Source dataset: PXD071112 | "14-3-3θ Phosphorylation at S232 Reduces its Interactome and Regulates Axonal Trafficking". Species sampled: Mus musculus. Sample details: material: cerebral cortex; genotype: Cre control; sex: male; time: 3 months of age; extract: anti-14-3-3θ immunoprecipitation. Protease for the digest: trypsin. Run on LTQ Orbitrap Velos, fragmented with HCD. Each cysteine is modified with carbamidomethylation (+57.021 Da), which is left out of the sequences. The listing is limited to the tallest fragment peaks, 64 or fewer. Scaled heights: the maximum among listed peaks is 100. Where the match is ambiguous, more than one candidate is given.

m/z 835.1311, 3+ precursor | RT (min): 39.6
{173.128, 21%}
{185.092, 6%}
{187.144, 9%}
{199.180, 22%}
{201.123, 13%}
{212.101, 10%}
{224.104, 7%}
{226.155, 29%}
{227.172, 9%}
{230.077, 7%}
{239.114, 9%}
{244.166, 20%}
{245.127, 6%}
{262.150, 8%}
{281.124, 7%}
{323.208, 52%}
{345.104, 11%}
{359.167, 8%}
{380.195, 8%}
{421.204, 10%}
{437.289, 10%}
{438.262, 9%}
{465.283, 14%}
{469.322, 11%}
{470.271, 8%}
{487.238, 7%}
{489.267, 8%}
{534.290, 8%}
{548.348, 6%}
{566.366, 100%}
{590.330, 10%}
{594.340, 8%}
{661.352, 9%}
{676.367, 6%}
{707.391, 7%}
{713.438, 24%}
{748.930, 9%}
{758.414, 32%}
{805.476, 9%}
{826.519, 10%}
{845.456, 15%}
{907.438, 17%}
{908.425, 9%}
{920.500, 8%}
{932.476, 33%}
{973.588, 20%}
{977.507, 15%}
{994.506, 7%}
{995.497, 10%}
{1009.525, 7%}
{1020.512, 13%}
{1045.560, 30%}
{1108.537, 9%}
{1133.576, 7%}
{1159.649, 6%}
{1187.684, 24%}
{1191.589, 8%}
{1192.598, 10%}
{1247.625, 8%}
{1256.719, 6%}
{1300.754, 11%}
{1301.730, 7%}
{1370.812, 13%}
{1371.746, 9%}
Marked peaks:
m/z 212.10: int GGP
m/z 226.16: b(2)
m/z 244.17: y(2)
m/z 323.21: int PPK
m/z 469.32: y(4)
m/z 487.24: b(4)
m/z 534.29: int PPPEL
m/z 566.37: y(5)
m/z 713.44: y(6)
m/z 826.52: y(7)
m/z 907.44: b(8)
m/z 973.59: y(8)
m/z 1009.53: b(19)-NH3++
m/z 1020.51: b(9)
m/z 1247.63: b(12)
m/z 1256.72: y(11)
Potential peptides:
  KPTCPPPELLGGPSVFIFPPKPK (0.99)
Modified residues: only the fixed ones
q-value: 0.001
Observed mass: 2502.371 Da